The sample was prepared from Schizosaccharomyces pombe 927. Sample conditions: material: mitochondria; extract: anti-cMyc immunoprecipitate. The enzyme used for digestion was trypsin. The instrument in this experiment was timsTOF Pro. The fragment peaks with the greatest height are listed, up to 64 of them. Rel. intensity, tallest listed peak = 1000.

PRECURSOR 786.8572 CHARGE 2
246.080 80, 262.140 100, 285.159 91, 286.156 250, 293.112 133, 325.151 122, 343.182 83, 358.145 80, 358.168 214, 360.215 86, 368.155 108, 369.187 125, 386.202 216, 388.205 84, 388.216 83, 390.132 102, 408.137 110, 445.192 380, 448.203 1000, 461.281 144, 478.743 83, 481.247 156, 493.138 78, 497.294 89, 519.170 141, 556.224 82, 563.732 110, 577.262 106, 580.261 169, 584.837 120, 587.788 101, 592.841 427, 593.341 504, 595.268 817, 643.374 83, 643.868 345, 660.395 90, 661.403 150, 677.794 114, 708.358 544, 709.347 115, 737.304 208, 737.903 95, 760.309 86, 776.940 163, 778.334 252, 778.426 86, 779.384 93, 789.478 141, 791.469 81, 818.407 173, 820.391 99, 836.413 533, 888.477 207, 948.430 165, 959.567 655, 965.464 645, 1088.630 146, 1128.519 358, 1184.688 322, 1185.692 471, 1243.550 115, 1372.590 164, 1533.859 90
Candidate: SLEDYEQLFGEDK
Reliability: 0.99
Could also be: none in contention
Mods: none | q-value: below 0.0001 | Protein: Uncharacterized endoplasmic reticulum membrane protein C1709.03 (SPBC1709.03, O74728) | Residues: 177-189 | Organism: Schizosaccharomyces pombe | Stretches of unproven order: S1-L2, G10-E11, D12-K13
Explained peaks: y2 (262.140), internal-YE (293.112), internal-EDY-H2O (390.132), internal-EDY (408.137), b4 (445.192), y4 (448.203), y5-H2O (577.262), y5 (595.268), y11-H2O++ (677.794), y6 (708.358), b6 (737.304), precursor-NH3++ (778.334), y7-H2O (818.407), y7 (836.413), y8-NH3 (948.430), y8 (965.464), y9 (1128.519), y10 (1243.550), y11 (1372.590)